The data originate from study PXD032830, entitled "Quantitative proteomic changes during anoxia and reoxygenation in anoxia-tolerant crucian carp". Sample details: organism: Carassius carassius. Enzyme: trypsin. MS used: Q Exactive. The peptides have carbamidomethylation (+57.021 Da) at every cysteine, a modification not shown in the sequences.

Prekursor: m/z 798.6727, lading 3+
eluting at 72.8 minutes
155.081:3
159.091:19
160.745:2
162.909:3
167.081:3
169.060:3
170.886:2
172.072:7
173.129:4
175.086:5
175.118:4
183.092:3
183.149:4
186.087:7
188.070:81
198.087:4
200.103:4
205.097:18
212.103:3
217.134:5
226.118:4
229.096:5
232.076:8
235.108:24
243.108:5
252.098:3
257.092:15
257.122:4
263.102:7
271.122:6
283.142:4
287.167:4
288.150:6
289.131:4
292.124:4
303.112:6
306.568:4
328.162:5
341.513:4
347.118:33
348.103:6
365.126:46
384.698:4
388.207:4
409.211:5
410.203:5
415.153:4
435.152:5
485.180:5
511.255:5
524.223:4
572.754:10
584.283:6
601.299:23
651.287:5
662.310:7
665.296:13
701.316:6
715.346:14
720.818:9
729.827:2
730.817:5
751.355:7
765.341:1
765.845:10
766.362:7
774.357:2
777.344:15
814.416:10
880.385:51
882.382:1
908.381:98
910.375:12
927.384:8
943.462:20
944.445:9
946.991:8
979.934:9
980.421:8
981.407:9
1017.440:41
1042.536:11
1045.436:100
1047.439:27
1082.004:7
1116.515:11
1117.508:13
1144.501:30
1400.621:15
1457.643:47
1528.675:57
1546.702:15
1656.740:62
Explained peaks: y1 at 205.097 | y2 at 365.126 | b2 at 288.150 | b6 at 777.344 | b7 at 908.381 | b8 at 1045.436 | b9 at 1144.501 | b9++ at 572.754 | b11++ at 665.296 | b12 at 1400.621 | b13 at 1457.643 | b14 at 1528.675 | b15 at 1656.740 | b18++ at 979.934 | y2-H2O at 347.118 | y18-H2O++ at 980.421 | b2-NH3 at 271.122 | b13-NH3++ at 720.818 | a7 at 880.385 | a8 at 1017.440 | a9 at 1116.515 | internal-GN at 172.072 | internal-GQ at 186.087 | internal-QA at 200.103 | internal-AC at 232.076 | internal-GNA at 243.108 | internal-GQA at 257.122 | internal-MGN at 303.112 | internal-QAGA at 328.162 | W immonium at 159.091
Proposed peptides:
- MRECISMHVGQAGAQMGNACW (99%)
Modified residues: only the fixed ones
Monoisotopic mass: 2392.9956 Da
Precursor mass error: +0.3 ppm
Backbone bonds with an ion: 13 of 20
Precursor neutral mass: 2392.996 Da
Peptide ends: one end was not made by the enzyme
Order not fixed by the main ion series: M1-R2, E3-S6, G10-Q11, M16-N18